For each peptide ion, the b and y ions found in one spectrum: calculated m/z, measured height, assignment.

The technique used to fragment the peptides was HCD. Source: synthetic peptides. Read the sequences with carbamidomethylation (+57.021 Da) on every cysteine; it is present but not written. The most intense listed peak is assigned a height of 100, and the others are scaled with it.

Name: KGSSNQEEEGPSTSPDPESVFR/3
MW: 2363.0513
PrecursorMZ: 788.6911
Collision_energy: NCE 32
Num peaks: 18
175.119 13 y1
322.187 5 y2
367.695 11 y6^2
473.735 11 y8^2
508.288 10 y4
602.289 4 b6
637.330 6 y5
659.817 5 y12^2
731.332 8 b7
734.383 100 y6
849.410 11 y7
860.374 16 b8
946.463 69 y8
989.417 23 b9
1033.495 24 y9
1046.438 26 b10
1134.543 11 y10
1221.575 8 y11

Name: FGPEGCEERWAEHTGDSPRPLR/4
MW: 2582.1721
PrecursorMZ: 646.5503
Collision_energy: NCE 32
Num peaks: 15
175.119 9 y1
205.097 6 b2
363.224 43 y6^2
499.773 5 y9^2
559.957 4 y14^3
568.302 12 y10^2
602.971 14 y15^3
632.823 8 y11^2
645.986 19 y16^3
668.342 5 y12^2
699.329 13 y17^3
718.336 100 y18^3
761.350 64 y19^3
793.701 53 y20^3
812.708 64 y21^3

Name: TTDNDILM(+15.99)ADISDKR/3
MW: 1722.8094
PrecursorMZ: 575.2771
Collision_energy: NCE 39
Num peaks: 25
152.111 1 y2^2
175.119 23 y1
203.103 13 b2
253.140 1 y4^2
303.214 100 y2
309.682 2 y5^2
318.130 2 b3
367.196 2 y6^2
402.714 2 y7^2
418.241 5 y3
432.173 1 b4
476.232 7 y8^2
505.273 21 y4
532.774 5 y9^2
547.199 7 b5
589.316 1 y10^2
618.357 37 y5
660.284 3 b6
703.851 1 y12^2
733.384 24 y6
773.368 1 b7
804.421 41 y7
951.456 13 y8
1064.541 7 y9
1177.625 1 y10

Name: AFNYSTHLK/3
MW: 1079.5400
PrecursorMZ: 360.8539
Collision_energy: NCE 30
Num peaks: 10
147.113 43 y1
219.113 20 b2
260.197 25 y2
293.171 3 y5^2
374.703 10 y6^2
397.256 30 y3
498.303 34 y4
585.336 100 y5
748.399 56 y6
862.442 16 y7

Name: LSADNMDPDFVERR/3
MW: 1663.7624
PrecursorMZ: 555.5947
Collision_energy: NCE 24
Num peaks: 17
166.114 2 y2^2
175.119 1 y1
201.123 19 b2
272.160 1 b3
331.220 2 y2
353.703 5 y5^2
387.187 2 b4
459.743 48 y7^2
517.257 10 y8^2
582.777 11 y9^2
639.798 24 y10^2
697.312 34 y11^2
706.399 2 y5
732.830 100 y12^2
747.298 2 b7
776.346 94 y13^2
918.479 3 y7

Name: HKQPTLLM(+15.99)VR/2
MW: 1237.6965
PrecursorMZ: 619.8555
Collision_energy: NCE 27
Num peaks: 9
175.119 7 y1
266.161 68 b2
394.220 42 b3
487.279 3 y8^2
534.307 2 y4
551.326 30 y9^2
845.491 100 y7
973.550 88 y8
1101.645 9 y9

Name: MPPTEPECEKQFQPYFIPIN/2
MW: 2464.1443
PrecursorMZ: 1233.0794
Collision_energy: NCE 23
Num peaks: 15
343.198 67 y3
427.201 6 b4
456.282 8 y4
556.244 27 b5
782.339 6 b7
863.466 16 y7
931.908 10 b15^2
1005.442 36 b16^2
1061.984 100 b17^2
1110.511 12 b18^2
1119.033 5 y18^2
1167.559 22 y19^2
1474.634 9 b12
1602.693 24 b13
1909.915 7 y15

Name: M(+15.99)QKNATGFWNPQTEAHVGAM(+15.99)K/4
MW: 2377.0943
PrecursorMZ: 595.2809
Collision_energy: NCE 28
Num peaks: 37
147.113 4 y1
276.101 2 b2
295.142 3 b5^2
329.671 2 y6^2
345.666 4 b6^2
365.185 5 y3
365.189 5 y7^2
374.176 3 b7^2
395.529 22 y11^3
422.207 9 y4
433.543 5 y12^3
447.711 5 b8^2
480.234 5 y9^2
495.570 2 y13^3
518.239 5 b4
521.275 5 y5
540.750 7 b9^2
544.264 5 y10^2
544.593 2 y14^3
589.276 12 b5
592.790 100 y11^2
597.772 6 b10^2
646.298 4 b11^2
649.812 33 y12^2
658.334 5 y6
690.324 6 b6
729.371 4 y7
742.851 14 y13^2
744.360 3 y20^3
747.345 9 b7
816.385 3 y14^2
844.896 7 y15^2
858.414 3 y8
894.414 18 b8
895.420 10 y16^2
959.461 7 y9
1184.573 4 y11

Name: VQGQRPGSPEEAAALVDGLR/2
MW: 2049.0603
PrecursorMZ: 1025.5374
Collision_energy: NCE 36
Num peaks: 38
175.119 28 y1
228.134 9 b2
285.156 3 b3
345.224 100 y3
413.214 2 b4
460.251 4 y4
559.320 2 y5
569.315 16 b5
583.283 5 b11^2
618.802 9 b12^2
654.321 7 b13^2
672.404 2 y6
689.839 4 b14^2
723.390 2 b7
741.383 5 y15^2
743.441 3 y7
810.422 5 b8
814.478 3 y8
819.434 2 y16^2
883.463 2 y17^2
885.515 10 y9
911.974 3 y18^2
1014.558 7 y10
1036.517 7 b10
1143.600 1 y11
1165.560 7 b11
1236.597 3 b12
1240.653 14 y12
1307.634 3 b13
1327.685 3 y13
1378.671 5 b14
1384.707 2 y14
1481.759 28 y15
1491.755 4 b15
1590.823 3 b16
1705.850 34 b17
1762.872 2 b18
1875.956 1 b19

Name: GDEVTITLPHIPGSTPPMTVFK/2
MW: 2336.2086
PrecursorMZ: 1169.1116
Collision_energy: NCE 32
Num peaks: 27
147.113 4 y1
173.056 5 b2
294.181 16 y2
302.098 14 b3
393.250 4 y3
401.167 9 b4
494.297 6 y4
502.214 14 b5
615.298 7 b6
716.346 9 b7
722.391 4 y6
754.900 6 y14^2
819.443 60 y7
829.430 6 b8
920.491 6 y8
969.032 2 y18^2
1007.523 2 y9
1063.542 15 b10
1064.544 8 y10
1161.597 100 y11
1176.626 20 b11
1274.681 11 y12
1411.740 6 y13
1508.793 55 y14
1518.780 5 b15
1621.877 3 y15
1722.925 6 y16

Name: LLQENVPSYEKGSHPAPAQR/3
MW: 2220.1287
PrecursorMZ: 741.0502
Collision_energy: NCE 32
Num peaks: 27
175.119 3 y1
227.175 8 b2
320.182 1 y6^2
355.234 7 b3
388.712 1 y7^2
460.738 1 y9^2
471.267 8 y4
484.277 3 b4
524.786 3 y10^2
542.305 2 y5
589.307 2 y11^2
598.320 3 b5
639.357 30 y6
670.839 2 y12^2
697.388 5 b6
714.355 5 y13^2
762.881 100 y14^2
776.416 5 y7
812.416 11 y15^2
863.448 2 y8
869.437 15 y16^2
920.470 9 y9
933.958 17 y17^2
997.988 8 y18^2
1048.565 3 y10
1177.607 2 y11
1524.755 3 y14